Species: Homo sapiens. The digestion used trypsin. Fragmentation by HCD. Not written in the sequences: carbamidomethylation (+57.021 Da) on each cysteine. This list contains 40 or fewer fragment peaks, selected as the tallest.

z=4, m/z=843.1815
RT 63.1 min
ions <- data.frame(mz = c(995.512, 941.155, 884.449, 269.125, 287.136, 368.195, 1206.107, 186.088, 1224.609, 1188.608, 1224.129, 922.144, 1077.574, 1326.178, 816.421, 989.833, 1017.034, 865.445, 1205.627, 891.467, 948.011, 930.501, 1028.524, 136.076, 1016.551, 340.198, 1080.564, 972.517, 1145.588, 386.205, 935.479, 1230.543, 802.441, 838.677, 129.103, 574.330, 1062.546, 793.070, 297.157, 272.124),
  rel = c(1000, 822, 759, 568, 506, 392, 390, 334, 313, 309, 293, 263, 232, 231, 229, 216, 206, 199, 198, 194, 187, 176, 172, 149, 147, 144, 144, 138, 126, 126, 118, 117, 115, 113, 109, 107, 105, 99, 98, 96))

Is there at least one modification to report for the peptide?
Modifications to report: none.

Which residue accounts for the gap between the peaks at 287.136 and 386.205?
The gap comes to 99.069. The residue that fits is valine (V), residue mass 99.068.

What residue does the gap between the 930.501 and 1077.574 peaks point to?
Spacing 147.073 -> phenylalanine (F), residue mass 147.068.

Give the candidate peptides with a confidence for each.
1) ANTVYGLGFASEQHLTQFAEKFQEVKEAAR	99%

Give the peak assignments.
mz,ion
574.330,y5
802.441,y7 +EV
930.501,y8 +Q
1077.574,y9 +F
891.467,y15²⁺
948.011,y16²⁺ +L
1016.551,y17²⁺ +H
1080.564,y18²⁺ +Q
1188.608,y20²⁺ +SE
1224.129,y21²⁺ +A
816.421,y21³⁺
865.445,y22³⁺ +F
1326.178,y23²⁺ +G
884.449,y23³⁺
922.144,y24³⁺ +L
941.155,y25³⁺ +G
995.512,y26³⁺ +Y
1028.524,y27³⁺ +V
186.088,b2 +AN
287.136,b3 +T
386.205,b4 +V
269.125,b3-H2O
368.195,b4-H2O
838.677,prec-H2O⁴⁺
272.124,int EAA
136.076,imm Y